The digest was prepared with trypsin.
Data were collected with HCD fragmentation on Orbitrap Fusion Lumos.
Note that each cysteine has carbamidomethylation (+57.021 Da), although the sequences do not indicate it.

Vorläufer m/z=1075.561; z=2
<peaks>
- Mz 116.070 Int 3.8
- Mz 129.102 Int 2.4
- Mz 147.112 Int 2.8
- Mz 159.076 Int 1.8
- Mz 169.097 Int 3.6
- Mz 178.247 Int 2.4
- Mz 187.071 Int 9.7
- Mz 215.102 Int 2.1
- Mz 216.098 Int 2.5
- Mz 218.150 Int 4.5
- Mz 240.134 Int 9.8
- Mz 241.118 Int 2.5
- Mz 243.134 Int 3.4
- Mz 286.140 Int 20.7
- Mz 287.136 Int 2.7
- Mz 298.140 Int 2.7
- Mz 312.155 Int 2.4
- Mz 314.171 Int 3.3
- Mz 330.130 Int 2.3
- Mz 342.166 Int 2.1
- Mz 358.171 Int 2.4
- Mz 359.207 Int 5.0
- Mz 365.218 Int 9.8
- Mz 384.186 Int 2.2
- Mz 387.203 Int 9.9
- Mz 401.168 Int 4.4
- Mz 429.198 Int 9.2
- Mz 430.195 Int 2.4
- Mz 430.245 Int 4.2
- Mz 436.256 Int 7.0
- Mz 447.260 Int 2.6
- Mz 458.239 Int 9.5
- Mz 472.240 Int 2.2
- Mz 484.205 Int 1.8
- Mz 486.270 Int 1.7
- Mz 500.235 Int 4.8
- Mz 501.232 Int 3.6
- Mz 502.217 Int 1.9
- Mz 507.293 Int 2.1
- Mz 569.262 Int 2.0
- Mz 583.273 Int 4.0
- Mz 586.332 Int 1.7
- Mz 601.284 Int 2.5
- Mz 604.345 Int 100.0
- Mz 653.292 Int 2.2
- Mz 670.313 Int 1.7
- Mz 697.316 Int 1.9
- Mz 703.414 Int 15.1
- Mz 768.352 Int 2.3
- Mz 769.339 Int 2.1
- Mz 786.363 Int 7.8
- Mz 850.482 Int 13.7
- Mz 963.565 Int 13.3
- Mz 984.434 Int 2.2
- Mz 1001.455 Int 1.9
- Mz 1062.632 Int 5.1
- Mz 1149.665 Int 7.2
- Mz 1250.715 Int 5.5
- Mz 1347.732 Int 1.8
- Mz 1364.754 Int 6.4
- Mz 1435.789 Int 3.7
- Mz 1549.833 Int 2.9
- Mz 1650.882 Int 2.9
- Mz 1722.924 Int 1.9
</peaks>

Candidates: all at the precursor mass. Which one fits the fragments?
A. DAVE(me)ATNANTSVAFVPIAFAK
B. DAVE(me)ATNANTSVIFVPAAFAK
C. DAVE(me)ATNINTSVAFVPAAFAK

B

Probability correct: 90%
Identified fragments: 147.11: y1 | 218.15: y2 | 365.22: y3 | 436.26: y4 | 507.29: y5 | 604.35: y6 | 703.41: y7 | 850.48: y8 | 963.57: y9 | 1062.63: y10 | 1149.67: y11 | 1250.72: y12 | 1364.75: y13 | 1435.79: y14 | 1549.83: y15 | 1650.88: y16 | 187.07: b2 | 286.14: b3 | 429.20: b4 | 500.24: b5 | 601.28: b6 | 786.36: b8 | 1001.46: b10 | 129.10: y1-H2O | 1347.73: y13-NH3 | 583.27: b6-H2O | 697.32: b7-H2O | 768.35: b8-H2O | 769.34: b8-NH3 | 984.43: b10-NH3 | 159.08: a2 | 472.24: a5 | 169.10: int(PA) | 215.10: int(E(me)A) | 216.10: int(TN) | 240.13: int(PAA) | 243.13: int(VE(me)) | 287.14: int(ATN) | 314.17: int(AVE(me)) | 358.17: int(ATNA) | 387.20: int(PAAF) | 430.20: int(E(me)ATN) | 447.26: int(SVIF) | 458.24: int(PAAFA)